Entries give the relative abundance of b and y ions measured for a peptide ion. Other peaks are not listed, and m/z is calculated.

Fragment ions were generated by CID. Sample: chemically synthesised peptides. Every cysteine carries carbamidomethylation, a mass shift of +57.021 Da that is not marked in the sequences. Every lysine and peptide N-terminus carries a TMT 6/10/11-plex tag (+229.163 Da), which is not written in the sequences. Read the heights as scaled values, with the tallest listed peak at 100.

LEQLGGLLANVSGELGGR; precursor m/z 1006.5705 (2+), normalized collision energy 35
1838.022[7] b17
1723.979[4] b15
1669.887[22] y17
1610.895[13] b14
1540.844[24] y16
1481.853[2] b13
1424.831[7] b12
1412.786[35] y15
1337.799[21] b11
1299.702[100] y14
1242.680[30] y13
1238.731[23] b10
1185.659[14] y12
1124.688[28] b9
1072.575[43] y11
1053.651[45] b8
959.490[49] y10
940.567[60] b7
888.453[30] y9
827.482[41] b6
774.410[14] y8
770.461[24] b5
713.440[40] b4
675.342[26] y7
600.355[66] b3
588.310[10] y6
531.289[2] y5
472.297[45] b2
444.730[9] y9^2
402.246[18] y4
343.254[17] b1
289.162[1] y3

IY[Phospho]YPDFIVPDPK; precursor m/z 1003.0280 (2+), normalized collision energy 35
1662.802[1] y11
1629.780[1] b11
1532.728[77] b10
1419.772[1] y10
1320.648[51] b8
1256.709[7] y9
1221.579[17] b7
1159.656[2] y8
1108.495[6] b6
1044.629[11] y7
961.427[31] b5
897.561[3] y6
846.400[3] b4
831.905[2] y11^2
784.477[9] y5
749.347[9] b3
685.408[28] y4
588.355[2] y3
586.284[3] b2
473.328[100] y2
376.276[9] y1
343.254[2] b1

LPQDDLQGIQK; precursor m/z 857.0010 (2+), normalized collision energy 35
1370.748[100] y10
1337.726[9] b10
1273.695[2] y9
1209.668[11] b9
1145.636[11] y8
1096.584[7] b8
1039.562[10] b7
1030.609[56] y7
915.582[56] y6
911.504[6] b6
802.498[13] y5
798.419[45] b5
685.878[22] y10^2
683.393[48] b4
674.440[30] y4
617.418[6] y3
568.366[3] b3
504.334[19] y2
376.276[10] y1
343.254[32] b1

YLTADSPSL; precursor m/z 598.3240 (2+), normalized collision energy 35
1064.546[3] b8
880.461[100] b6
803.415[1] y8
793.429[18] b5
690.330[5] y7
678.402[7] b4
607.365[5] b3
589.283[54] y6
518.246[4] y5
506.318[7] b2
403.219[12] y4
393.234[2] b1
316.187[58] y3
219.134[3] y2

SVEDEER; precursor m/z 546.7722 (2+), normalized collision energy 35
918.425[28] b6
789.383[82] b5
776.342[4] y6
677.274[3] y5
660.340[100] b4
433.204[60] y3
416.271[11] b2
388.675[4] y6^2
317.202[7] b1
304.162[70] y2
175.119[15] y1

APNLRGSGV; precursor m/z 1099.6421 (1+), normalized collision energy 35
982.563[49] b8
925.542[32] b7
838.510[11] b6
799.442[75] y8
781.488[100] b5
702.389[2] y7
625.387[25] b4
588.346[19] y6
512.303[15] b3
475.262[6] y5
398.260[1] b2

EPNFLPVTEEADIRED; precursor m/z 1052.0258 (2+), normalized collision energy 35
1744.839[52] y15
1684.863[3] b13
1647.786[3] y14
1571.779[78] b12
1533.743[6] y13
1456.752[6] b11
1386.675[21] y12
1385.715[12] b10
1273.591[100] y11
1256.672[13] b9
1176.538[2] y10
1127.630[5] b8
1077.469[11] y9
1026.582[11] b7
985.507[33] b15^2
976.422[8] y8
927.514[4] b6
920.986[11] b14^2
872.923[6] y15^2
847.379[11] y7
830.461[70] b5
718.337[21] y6
717.377[38] b4
647.299[3] y5
570.308[9] b3
532.273[98] y4
456.266[1] b2
419.188[4] y3
359.213[28] b1